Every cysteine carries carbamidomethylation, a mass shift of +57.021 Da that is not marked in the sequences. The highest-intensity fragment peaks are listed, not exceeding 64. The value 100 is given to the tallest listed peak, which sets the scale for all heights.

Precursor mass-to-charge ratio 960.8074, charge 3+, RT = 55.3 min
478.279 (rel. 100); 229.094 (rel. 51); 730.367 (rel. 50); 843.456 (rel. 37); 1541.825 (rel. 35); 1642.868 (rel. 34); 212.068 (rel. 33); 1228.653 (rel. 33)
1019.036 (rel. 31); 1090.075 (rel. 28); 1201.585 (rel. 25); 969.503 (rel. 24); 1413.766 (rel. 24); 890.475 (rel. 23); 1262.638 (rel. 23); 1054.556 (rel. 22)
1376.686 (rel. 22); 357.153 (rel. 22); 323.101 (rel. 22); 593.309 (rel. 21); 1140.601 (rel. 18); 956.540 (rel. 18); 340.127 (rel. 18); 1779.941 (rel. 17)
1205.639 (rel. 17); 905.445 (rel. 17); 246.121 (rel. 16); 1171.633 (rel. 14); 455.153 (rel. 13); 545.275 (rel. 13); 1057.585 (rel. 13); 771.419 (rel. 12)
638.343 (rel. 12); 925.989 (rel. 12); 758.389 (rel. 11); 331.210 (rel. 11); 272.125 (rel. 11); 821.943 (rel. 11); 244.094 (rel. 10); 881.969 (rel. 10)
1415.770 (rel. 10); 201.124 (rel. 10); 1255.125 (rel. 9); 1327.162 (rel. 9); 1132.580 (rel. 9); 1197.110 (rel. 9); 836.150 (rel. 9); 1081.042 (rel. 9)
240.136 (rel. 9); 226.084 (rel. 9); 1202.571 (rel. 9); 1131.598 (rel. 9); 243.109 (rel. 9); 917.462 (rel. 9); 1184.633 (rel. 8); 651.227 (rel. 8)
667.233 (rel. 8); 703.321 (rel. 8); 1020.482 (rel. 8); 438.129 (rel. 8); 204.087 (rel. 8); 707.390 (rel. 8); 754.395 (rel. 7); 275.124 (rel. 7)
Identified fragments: y3 (331.210) | y4 (478.279) | y5 (593.309) | y6 (730.367) | y7 (843.456) | y8 (956.540) | y9 (1057.585) | y10 (1171.633) | y11 (1228.653) | y13 (1413.766) | y13++ (707.390) | y15 (1541.825) | y15++ (771.419) | y16 (1642.868) | y16++ (821.943) | y17 (1779.941) | y17++ (890.475) | y18++ (925.989) | y19++ (969.503) | y20++ (1019.036) | y21++ (1054.556) | y22++ (1090.075) | y23++ (1140.601) | y25++ (1262.638) | b2 (229.094) | b3 (357.153) | y17-NH3++ (881.969) | y18-NH3++ (917.462) | y23-H2O++ (1131.598) | b2-NH3 (212.068) | b3-NH3 (340.127) | b4-NH3 (455.153) | NQ internal (243.109) | QD internal (244.094)
Proposed sequence: NNQDETAAVSAHTGAGKGNTIIHDFGVR
Probability correct: 99%
Formula: C120H190N40O43; Backbone bonds with an ion: 21 of 27; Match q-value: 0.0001; Observed mass: 2879.400 Da; Order not fixed by the main ion series: D4-E5, G14-A15, G16-K17, G26-R28

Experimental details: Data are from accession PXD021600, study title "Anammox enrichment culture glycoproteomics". The study's record names Candidatus Kuenenia stuttgartensis and Candidatus Brocadia sapporoensis. Recorded for this sample: material: enrichment culture biomass. The protease used was trypsin. Spectra from Q Exactive, fragmentation method HCD.